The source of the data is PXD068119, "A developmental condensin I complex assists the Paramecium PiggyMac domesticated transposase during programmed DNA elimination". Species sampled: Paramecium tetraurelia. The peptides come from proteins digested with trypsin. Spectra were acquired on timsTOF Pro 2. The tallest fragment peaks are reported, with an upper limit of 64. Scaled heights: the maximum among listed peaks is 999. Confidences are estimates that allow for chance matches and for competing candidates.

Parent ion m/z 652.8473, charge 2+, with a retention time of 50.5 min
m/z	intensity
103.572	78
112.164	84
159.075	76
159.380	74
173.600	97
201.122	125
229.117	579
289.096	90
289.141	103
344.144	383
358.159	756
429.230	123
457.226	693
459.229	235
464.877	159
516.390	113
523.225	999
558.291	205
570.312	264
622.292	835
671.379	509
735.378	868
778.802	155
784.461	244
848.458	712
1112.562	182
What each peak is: 201.122 (a2) | 229.117 (b2) | 344.144 (int. DEV) | 358.159 (b3) | 429.230 (a4) | 457.226 (b4) | 459.229 (y5-CH4SO) | 523.225 (y5) | 570.312 (b5) | 622.292 (y6) | 671.379 (y7-CH4SO) | 735.378 (y7) | 784.461 (y8-CH4SO) | 848.458 (y8) | 1112.562 (b11-H2O)
Suggested sequence: IDEVILVGGM[+15.9949]SR
Probability: 0.99
Alternative assignments: none
Formula: C55H97N15O19S; Mass error: -0.4 ppm; Explained intensity: 86%; Backbone bonds with an ion: 6 of 11; Order not shown by the fragments: I1-D2, G8-R12